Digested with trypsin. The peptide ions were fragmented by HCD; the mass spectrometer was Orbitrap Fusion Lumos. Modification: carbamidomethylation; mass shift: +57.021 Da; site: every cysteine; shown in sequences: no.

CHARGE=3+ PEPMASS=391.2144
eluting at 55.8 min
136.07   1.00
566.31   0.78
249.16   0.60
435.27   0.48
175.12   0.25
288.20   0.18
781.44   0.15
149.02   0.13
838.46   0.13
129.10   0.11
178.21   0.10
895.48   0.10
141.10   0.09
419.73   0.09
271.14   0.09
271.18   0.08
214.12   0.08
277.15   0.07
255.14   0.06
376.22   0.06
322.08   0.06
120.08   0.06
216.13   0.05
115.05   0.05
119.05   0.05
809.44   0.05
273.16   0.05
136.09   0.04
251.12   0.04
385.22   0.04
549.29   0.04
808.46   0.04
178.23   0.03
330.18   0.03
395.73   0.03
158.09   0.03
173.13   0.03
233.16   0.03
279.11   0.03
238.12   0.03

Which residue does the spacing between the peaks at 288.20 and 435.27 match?
The gap equals 147.07 and corresponds to phenylalanine (F), which has a residue mass of 147.07.

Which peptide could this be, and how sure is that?
YISK[GG]MFLR
How sure: 0.99

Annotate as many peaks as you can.
ion	m/z
Imm-F	120.08
Imm-Y	136.07
y1-NH3	158.09
y1	175.12
a2	249.16
internal MF-CO	251.12
y2-NH3	271.18
b2	277.15
internal MF	279.11
y2	288.20
internal SK[GG]	330.18
y3	435.27
y4-NH3	549.29
y4	566.31
y6	895.48